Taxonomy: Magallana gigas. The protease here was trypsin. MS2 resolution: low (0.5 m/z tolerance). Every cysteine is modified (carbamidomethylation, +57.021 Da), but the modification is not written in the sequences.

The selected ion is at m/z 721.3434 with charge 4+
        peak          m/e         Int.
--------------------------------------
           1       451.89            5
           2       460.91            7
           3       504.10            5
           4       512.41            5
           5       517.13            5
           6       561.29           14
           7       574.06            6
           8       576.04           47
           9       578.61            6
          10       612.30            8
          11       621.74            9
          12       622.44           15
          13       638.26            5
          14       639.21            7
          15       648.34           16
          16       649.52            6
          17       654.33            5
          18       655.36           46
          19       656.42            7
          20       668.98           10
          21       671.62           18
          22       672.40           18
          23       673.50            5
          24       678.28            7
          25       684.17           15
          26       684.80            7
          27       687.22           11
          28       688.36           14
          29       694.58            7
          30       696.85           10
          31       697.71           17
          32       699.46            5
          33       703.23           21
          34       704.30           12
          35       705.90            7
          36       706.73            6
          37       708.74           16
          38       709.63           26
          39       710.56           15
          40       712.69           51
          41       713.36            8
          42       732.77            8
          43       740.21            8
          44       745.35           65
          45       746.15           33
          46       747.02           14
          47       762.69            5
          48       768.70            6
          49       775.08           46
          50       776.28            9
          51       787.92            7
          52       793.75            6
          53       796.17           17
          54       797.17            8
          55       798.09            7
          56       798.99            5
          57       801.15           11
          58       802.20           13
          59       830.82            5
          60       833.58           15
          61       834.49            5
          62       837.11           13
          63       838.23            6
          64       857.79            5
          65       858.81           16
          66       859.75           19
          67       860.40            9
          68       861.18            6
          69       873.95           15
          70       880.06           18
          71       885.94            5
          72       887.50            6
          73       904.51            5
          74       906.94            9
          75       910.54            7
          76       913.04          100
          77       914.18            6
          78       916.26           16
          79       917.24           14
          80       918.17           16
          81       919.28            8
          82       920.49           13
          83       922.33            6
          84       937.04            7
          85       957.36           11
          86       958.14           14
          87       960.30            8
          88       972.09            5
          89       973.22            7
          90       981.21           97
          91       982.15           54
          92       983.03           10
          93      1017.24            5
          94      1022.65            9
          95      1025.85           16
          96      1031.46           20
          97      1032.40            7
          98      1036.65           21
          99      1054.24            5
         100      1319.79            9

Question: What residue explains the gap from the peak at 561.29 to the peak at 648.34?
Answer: A residue mass of 87.03, that of serine (S), matches the observed gap of 87.05.

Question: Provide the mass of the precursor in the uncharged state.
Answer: Multiplying (m/z − 1.00728) by 4 gives a neutral mass of 2881.344 Da.

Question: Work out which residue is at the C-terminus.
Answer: K, lysine.

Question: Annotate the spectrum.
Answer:
561.29,y5
648.34,y6 +S
833.58,y8 +GQ
920.49,y9 +S
796.17,b13++
860.40,b14++ +Q
655.36,b16+++ +DE
1025.85,b17++ +S
684.17,b17+++
775.08,b20+++ +GQS
880.06,b23+++ +GEE
913.04,b24+++ +V
1031.46,y10-H2O
887.50,b7-H2O
703.23,y19+++ or b18+++
649.52,y6 isotope
834.49,y8 isotope
1032.40,y10-H2O isotope

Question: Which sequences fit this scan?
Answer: FLEEKEEKTDEIVQDESGQSGEEVK, probability 0.99

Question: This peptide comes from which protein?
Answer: Small ribosomal subunit protein bS16m (CGI_10023161, K1R9V2), residues 117 to 141.